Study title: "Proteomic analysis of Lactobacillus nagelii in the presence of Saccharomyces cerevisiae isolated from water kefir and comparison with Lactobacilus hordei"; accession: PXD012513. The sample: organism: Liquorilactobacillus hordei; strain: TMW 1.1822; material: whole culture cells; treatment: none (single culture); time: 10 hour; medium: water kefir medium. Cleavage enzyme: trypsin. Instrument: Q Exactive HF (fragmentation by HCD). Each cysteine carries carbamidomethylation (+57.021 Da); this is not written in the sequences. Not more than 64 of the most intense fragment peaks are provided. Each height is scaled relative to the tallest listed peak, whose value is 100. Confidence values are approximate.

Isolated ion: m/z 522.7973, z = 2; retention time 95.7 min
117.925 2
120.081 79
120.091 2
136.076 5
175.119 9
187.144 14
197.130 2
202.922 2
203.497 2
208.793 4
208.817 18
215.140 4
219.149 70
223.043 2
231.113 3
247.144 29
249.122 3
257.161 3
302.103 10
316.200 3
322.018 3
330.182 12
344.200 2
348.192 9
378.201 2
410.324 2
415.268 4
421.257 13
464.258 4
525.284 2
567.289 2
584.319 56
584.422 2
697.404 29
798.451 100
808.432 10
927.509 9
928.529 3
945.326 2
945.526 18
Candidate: VFTIYFVR
P(correct): 99%
Could also be: none close
PTMs: none | Explained intensity: 86% | From protein: Histidine phosphatase family protein (BSQ49_01085, A0A3Q8CC22) | Residues: 2-9 | Species: Liquorilactobacillus hordei | Residues whose order the peaks leave open: F6-V7
Fragment ions:
ion	m/z
y6	798.451
immonium F	120.081
a2	219.149
y4	584.319
y5	697.404
b2	247.144
y7	945.526
int TI-28	187.144
y3	421.257
b3-18	330.182
y7-18	927.509
b3	348.192
y1	175.119
immonium Y	136.076
int TI	215.140
y7-18^2+	464.258
int FT	249.122
int FT-18	231.113
y2-17	257.161
int TI-18	197.130
int TIY	378.201
y4-17	567.289